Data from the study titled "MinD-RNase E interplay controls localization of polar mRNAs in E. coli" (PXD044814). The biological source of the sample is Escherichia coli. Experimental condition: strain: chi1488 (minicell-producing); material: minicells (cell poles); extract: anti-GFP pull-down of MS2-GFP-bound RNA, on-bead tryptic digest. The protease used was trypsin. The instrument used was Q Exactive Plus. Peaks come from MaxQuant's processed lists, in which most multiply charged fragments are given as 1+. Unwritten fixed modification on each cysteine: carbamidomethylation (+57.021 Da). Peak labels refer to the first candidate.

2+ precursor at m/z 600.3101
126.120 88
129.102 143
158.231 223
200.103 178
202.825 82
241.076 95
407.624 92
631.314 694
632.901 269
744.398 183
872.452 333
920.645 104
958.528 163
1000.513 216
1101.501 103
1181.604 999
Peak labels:
631.314  y5
744.398  y6
872.452  y7
1000.513  y8
200.103  b2
Interpretation: QAQQLAEQQR (highly likely)
Formula: C48H82N18O18; Bond coverage: 4 of 9; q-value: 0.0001; Neutral mass: 1198.606 Da; Order taken from the database: Q1-A2, A6-R10